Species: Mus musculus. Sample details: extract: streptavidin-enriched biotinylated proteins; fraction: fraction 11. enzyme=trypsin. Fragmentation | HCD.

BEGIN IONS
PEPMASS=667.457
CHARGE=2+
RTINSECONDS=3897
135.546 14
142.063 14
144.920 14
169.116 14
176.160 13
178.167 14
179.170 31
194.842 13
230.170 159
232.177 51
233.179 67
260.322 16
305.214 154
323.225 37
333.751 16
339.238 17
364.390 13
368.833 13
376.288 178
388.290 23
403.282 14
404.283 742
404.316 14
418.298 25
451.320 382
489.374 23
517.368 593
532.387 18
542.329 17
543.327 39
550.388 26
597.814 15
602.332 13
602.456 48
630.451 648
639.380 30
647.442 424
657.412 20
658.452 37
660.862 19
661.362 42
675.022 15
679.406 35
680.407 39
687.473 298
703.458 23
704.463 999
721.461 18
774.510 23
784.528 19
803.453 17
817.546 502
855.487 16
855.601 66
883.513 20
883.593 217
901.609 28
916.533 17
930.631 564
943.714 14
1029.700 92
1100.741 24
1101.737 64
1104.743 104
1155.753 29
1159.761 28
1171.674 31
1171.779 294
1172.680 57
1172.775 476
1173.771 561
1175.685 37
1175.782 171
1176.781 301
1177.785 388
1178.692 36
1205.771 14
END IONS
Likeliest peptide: (+304.21)-VLLGPVK(+304.21) (very strong)
PTMs: a TMTpro tag on the N-terminus and a TMTpro tag on K7; Monoisotopic mass: 1332.8990 Da; Matched intensity: 61%; Cleavages seen: 6 of 6; Protein's organism: Mus musculus; Termini: one end was not made by the enzyme; Residues the ladder does not order: none
Matched peaks:
* 451.320 = y1
* 550.388 = y2
* 647.442 = y3
* 704.463 = y4
* 817.546 = y5
* 930.631 = y6
* 404.283 = b1
* 517.368 = b2
* 630.451 = b3
* 687.473 = b4
* 784.528 = b5
* 883.593 = b6
* 376.288 = a1
* 489.374 = a2
* 602.456 = a3
* 855.601 = a6
* 658.452 = parent-H2O^2+
* 305.214 = tag ion